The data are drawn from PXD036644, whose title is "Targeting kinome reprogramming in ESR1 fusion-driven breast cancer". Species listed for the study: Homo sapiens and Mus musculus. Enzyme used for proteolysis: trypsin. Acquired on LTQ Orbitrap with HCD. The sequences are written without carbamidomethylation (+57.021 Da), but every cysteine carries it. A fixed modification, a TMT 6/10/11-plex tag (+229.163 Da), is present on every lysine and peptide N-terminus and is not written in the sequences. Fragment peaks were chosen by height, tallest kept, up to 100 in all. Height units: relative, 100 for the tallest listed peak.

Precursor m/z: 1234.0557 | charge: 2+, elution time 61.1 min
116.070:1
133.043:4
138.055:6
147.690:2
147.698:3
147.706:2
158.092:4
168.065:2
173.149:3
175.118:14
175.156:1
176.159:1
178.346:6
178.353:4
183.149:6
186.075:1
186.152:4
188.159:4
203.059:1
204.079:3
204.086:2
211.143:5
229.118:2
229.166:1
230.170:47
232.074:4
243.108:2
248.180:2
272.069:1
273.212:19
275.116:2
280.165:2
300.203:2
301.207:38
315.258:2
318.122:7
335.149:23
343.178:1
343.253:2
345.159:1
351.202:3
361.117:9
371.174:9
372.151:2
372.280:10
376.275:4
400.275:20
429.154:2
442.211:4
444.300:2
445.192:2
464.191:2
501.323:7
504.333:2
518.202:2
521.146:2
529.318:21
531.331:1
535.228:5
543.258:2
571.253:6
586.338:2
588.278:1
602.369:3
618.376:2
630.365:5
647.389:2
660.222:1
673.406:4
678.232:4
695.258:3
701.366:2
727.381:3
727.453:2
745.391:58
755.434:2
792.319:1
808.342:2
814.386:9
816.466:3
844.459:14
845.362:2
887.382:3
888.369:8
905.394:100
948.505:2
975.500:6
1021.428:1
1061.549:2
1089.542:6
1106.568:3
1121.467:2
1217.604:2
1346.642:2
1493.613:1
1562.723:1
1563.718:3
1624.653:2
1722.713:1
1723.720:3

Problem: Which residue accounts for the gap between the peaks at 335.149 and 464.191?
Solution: gap=129.042; residue=glutamate (E); residue mass=129.043

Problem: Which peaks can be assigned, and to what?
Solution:
133.043 imm. C(cam)
158.092 y1-NH3
175.118 y1
183.149 internal PL-CO
204.079 internal CA-CO
211.143 internal PL
229.118 internal VE
230.170 cleaved tag
232.074 internal CA
243.108 internal NQ
273.212 a1
301.207 b1
318.122 y2-NH3
335.149 y2
345.159 internal VMN
361.117 internal CAE
371.174 internal PLC
372.151 internal NQE
372.280 a2
400.275 b2
442.211 internal PLCA
445.192 internal VETD
464.191 y3
501.323 a3
518.202 y4-NH3
521.146 internal CAEC
529.318 b3
535.228 y4
571.253 internal PLCAE
602.369 a4
630.365 b4
678.232 y5-NH3
695.258 y5
727.381 b5-H2O
745.391 b5
808.342 y6
816.466 a6
844.459 b6
887.382 y7-H2O
888.369 y7-NH3
905.394 y7
975.500 b7
1061.549 a8
1089.542 b8
1121.467 y9
1217.604 b9
1346.642 b10
1562.723 b12
1722.713 y14

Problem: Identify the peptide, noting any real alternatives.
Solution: AVETDVMNQETDPLCAECR - secure

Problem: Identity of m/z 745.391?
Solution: m/z 745.391 corresponds to b5, i.e. the first 5 residues (AVETD), charge 1+.

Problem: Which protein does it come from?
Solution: Pseudouridylate synthase RPUSD2 (RPUSD2, Q8IZ73, Homo sapiens), residues 485 to 503.